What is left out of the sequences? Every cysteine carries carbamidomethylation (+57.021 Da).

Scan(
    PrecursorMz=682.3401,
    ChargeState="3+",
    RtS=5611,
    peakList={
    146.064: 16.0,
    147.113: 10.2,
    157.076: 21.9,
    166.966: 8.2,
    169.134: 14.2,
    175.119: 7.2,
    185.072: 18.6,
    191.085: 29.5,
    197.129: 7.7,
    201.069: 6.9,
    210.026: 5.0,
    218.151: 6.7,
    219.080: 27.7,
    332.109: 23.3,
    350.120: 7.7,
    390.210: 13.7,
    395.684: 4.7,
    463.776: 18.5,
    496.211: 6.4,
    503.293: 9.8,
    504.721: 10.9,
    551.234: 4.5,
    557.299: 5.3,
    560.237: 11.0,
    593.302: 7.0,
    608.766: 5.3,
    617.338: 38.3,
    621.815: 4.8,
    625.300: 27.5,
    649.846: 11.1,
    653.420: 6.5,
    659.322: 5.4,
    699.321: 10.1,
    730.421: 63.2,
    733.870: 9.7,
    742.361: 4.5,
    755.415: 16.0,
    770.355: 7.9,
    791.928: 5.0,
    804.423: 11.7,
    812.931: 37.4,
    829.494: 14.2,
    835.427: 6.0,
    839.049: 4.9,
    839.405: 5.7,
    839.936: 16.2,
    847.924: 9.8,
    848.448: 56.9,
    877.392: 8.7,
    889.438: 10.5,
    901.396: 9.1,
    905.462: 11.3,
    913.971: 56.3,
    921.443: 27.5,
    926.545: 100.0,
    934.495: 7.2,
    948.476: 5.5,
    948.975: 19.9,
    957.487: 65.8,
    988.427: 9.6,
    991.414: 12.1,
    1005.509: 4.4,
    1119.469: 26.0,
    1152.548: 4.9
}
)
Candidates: {"MSMAN(deam)RGQNQPVLNITNR": "85%", "MSMANRGQN(deam)QPVLNITNR": "5%", "MSMANRGQ(deam)NQPVLNITNR": "5%"}
The fragments leave the site open.
Modified residues: deamidation on N5
Chemical formula: C82H141N29O28S2
Monoisotopic mass: 2043.9942 Da
Precursor error: +2.1 ppm
Intensity explained: 70%
Backbone bonds with an ion: 13 of 17
Precursor neutral mass: 2043.998 Da
Order taken from the database: R6-N9, T16-N17
Identified fragments (top candidate):
169.134: int PV-CO
175.119: y1
191.085: a2
197.129: int PV
201.069: b2-H2O
219.080: b2
332.109: b3-H2O
350.120: b3
390.210: y3
463.776: y8++
496.211: b9++
503.293: y4
551.234: b10-H2O++
560.237: b10++
608.766: b11++
617.338: y5
730.421: y6
755.415: y13++
804.423: y14-NH3++
812.931: y14++
829.494: y7
839.936: y15-NH3++
848.448: y15++
905.462: y16-NH3++
913.971: y16++
926.545: y8
948.476: y17-H2O++
948.975: y17-NH3++
957.487: y17++
991.414: b9
1119.469: b10

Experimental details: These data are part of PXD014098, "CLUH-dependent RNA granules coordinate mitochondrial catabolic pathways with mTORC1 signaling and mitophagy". The sample material stems from Mus musculus. Recorded for this sample: material: primary hepatocytes; genotype: liver-specific Cluh knockout. The digesting enzyme was trypsin. Fragmentation: HCD; instrument: Q Exactive.